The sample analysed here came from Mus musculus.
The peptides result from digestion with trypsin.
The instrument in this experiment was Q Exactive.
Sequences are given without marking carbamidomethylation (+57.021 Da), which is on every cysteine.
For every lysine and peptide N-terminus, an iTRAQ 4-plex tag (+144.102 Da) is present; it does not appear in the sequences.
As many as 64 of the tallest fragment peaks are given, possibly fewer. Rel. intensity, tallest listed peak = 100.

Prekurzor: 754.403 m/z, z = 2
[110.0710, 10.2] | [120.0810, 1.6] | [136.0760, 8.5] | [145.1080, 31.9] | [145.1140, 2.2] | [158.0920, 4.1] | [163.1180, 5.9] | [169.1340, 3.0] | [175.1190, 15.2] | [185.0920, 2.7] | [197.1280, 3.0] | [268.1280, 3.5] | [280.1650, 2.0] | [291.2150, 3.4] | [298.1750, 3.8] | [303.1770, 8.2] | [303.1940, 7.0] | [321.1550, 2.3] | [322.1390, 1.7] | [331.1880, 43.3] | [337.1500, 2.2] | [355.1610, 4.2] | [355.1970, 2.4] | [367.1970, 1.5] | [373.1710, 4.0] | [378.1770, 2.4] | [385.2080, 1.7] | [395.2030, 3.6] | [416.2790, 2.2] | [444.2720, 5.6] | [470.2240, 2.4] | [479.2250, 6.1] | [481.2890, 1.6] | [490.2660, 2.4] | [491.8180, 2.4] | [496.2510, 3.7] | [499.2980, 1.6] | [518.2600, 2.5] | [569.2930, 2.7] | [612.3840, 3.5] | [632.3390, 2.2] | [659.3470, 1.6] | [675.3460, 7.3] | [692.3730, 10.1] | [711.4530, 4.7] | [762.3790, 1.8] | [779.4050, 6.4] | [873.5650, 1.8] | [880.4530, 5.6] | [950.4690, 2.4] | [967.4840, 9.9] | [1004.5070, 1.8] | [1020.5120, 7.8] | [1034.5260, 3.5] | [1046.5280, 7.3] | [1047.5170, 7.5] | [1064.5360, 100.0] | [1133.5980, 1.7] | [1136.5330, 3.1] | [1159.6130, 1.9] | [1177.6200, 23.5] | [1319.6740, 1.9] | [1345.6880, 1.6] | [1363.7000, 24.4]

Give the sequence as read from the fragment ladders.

Precursor neutral mass is 1506.791 Da (m/z 754.403, charge state 2+).

Stepping through the y ions from the C-terminus, beginning from water plus a proton (19.018):
y1 175.1190: +156.1012 = R
y3 395.2030: +220.0840 = a mass that would fit G + Y
y4 496.2510: +101.0480 = T
y6 692.3730: +196.1220 = a mass that would fit P + V
y7 779.4050: +87.0320 = S
y8 880.4530: +101.0480 = T
y9 967.4840: +87.0310 = S
y10 1064.5360: +97.0520 = P
y11 1177.6200: +113.0840 = L/I
Delta (MH+ - last y): 330.18 = W with the terminal +144.10

The b ladder begins at 1.007 (a proton) and is read from the N-terminus:
b1 331.1880: +330.1807 = W with the terminal +144.10
b2 444.2720: +113.0840 = L/I

The steps fix WLPSTS(196.1220 Da)T(220.0840 Da)R, where a mass stands for residues that they leave open. Mass does not tell L from I, so L stands for either.

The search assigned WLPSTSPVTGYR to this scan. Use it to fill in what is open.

- PV: calculated 196.121, observed 196.1220
- GY: calculated 220.085, observed 220.0840
The whole peptide comes to 1506.795 Da, against 1506.791 measured.

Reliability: confident
Fragment matches: 175.1190 [y1] | 395.2030 [y3] | 496.2510 [y4] | 692.3730 [y6] | 779.4050 [y7] | 880.4530 [y8] | 967.4840 [y9] | 1064.5360 [y10] | 1177.6200 [y11] | 331.1880 [b1] | 444.2720 [b2] | 158.0920 [y1-17] | 321.1550 [y2-17] | 378.1770 [y3-17] | 479.2250 [y4-17] | 675.3460 [y6-17] | 762.3790 [y7-17] | 1046.5280 [y10-18] | 1047.5170 [y10-17] | 1159.6130 [y11-18] | 303.1940 [a1] | 416.2790 [a2] | 169.1340 [internal-PV-28] | 185.0920 [internal-PS] | 197.1280 [internal-PV] | 280.1650 [internal-LPS-18] | 298.1750 [internal-LPS] | 322.1390 [internal-TGY] | 355.1970 [internal-PVTG] | 373.1710 [internal-PSTS] | 385.2080 [internal-TSPV] | 470.2240 [internal-PSTSP] | 518.2600 [internal-PVTGY] | 569.2930 [internal-PSTSPV] | 136.0760 [imm(Y)] | 145.1080 [whole tag]